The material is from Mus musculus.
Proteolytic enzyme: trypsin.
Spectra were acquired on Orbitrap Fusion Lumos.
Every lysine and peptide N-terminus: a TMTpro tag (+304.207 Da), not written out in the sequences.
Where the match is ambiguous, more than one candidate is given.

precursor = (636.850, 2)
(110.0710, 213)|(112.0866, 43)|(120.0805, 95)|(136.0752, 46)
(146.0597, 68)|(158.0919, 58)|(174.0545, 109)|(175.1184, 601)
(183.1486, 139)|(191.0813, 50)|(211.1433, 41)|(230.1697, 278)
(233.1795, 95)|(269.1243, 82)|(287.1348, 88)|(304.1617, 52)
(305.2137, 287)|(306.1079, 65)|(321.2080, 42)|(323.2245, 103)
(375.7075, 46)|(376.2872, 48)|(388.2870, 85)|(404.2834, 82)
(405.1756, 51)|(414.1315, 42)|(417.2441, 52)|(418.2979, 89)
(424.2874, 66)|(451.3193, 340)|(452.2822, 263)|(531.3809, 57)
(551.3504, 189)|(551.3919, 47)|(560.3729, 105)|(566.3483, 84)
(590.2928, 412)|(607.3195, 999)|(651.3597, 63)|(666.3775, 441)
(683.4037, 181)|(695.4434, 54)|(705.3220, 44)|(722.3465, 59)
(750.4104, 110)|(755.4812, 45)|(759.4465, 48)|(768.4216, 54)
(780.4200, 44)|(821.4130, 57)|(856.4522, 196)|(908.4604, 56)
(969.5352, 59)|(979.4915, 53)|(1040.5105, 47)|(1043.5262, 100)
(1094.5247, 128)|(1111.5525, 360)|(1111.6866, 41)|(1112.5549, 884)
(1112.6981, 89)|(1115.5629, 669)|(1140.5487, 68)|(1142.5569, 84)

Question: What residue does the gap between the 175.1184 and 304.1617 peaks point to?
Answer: The residue mass of glutamate (E) is 129.0426, which matches the gap of 129.0433.

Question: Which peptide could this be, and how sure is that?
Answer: FVDW(+3.99)IER (high, 90%)

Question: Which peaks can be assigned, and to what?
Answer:
| m/z | ion |
|---|---|
| 607.3195 | y4 |
| 175.1184 | y1 |
| 666.3775 | b3 |
| 590.2928 | y4-NH3 |
| 305.2137 | whole tag |
| 452.2822 | b1 |
| 856.4522 | b4 |
| 551.3504 | b2 |
| 120.0805 | Imm-F |
| 287.1348 | y2-NH3 |
| 424.2874 | a1 |
| 969.5352 | b5 |
| 722.3465 | y5 |
| 158.0919 | y1-NH3 |
| 821.4130 | y6 |
| 417.2441 | y3 |
| 304.1617 | y2 |
| 405.1756 | int(VDW(+3.99)) |
| 705.3220 | y5-NH3 |
| 112.0866 | Imm-R-NH3 |